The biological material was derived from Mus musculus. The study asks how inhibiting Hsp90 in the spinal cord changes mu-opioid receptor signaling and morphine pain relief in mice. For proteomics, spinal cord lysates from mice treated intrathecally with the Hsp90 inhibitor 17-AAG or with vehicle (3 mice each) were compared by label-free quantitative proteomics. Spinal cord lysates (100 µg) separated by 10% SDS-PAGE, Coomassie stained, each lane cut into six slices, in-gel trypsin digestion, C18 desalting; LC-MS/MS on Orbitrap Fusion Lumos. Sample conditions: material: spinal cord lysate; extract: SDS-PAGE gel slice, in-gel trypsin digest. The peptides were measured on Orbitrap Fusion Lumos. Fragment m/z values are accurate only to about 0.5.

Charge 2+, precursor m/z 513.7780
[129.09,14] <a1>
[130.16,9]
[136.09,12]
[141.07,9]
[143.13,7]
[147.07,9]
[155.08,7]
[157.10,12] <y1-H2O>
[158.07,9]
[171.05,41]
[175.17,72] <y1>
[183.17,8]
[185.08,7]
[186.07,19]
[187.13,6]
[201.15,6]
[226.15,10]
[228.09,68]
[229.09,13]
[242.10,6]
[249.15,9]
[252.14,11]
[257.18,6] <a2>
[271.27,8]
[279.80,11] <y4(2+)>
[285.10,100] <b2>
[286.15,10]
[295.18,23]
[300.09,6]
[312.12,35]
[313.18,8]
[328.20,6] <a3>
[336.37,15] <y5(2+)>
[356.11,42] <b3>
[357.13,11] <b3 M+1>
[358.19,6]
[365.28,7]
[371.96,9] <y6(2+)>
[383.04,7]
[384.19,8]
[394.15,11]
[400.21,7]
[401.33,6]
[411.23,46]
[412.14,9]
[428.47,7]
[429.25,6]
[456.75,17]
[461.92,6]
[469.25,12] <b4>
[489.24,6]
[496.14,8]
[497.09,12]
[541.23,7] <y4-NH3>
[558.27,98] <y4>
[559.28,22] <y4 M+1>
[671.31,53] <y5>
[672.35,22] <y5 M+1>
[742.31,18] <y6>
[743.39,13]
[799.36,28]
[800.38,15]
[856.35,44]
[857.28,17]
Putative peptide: RKAITT[+79.9663]TR - 0.55; else RKAITTT[+79.9663]R - 0.20; else RKAIT[+79.9663]TTR - 0.15
Measured neutral mass: 1025.541 Da